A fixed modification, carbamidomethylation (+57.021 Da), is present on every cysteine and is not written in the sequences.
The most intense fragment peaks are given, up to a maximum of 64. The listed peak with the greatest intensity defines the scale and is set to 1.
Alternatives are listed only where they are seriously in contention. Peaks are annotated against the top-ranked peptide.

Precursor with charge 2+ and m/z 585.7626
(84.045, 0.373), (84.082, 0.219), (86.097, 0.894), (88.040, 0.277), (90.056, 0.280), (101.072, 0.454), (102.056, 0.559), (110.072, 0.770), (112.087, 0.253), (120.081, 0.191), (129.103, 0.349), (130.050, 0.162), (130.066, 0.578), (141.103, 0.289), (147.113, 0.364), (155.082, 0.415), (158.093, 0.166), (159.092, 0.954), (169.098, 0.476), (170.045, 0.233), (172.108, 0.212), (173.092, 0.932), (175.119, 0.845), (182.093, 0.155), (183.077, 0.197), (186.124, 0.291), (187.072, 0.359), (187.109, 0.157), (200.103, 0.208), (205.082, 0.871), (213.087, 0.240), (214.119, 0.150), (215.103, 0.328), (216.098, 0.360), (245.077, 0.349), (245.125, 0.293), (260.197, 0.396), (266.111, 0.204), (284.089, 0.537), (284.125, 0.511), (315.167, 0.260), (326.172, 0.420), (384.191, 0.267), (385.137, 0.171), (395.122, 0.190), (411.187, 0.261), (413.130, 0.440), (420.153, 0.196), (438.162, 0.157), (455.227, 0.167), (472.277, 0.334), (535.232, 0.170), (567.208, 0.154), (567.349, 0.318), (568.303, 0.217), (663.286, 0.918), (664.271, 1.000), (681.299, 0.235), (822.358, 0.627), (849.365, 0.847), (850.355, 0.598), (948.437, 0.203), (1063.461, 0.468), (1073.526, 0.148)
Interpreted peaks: 84.045 imm. E-H2O, 88.040 imm. D, 90.056 y(1), 101.072 a(1), 102.056 imm. E, 110.072 imm. H, 159.092 imm. W, 172.108 a(2), 182.093 b(2)-H2O, 183.077 b(2)-NH3, 187.072 y(2)-H2O, 200.103 b(2), 205.082 y(2), 535.232 b(5)-NH3, 663.286 b(6)-H2O, 664.271 b(6)-NH3, 681.299 b(6), 849.365 b(7)-H2O, 850.355 b(7)-NH3, 948.437 b(8)-H2O, 1063.461 b(9)-H2O
Putative IDs:
1) QAQSHEWVDA: probable, 90%
Calculated mass: 1169.5102 Da; Bonds covered: 4 of 9; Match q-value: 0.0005; Protein: Cold shock protein CspV (cspV, A0ABY3YS64); Protein's organism: Streptomyces rimosus; Measured neutral mass: 1169.511 Da; Residues whose order the peaks leave open: Q1-A2, Q3-E6, W7-V8

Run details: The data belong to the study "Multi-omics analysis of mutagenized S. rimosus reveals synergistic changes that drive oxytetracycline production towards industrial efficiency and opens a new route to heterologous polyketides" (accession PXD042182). Organism of origin: Streptomyces rimosus subsp. rimosus. The sample: material: cells. The digestion used trypsin. The experiment used Q Exactive HF as its mass spectrometer. Charge deconvolution was applied to those fragments whose charge was readable.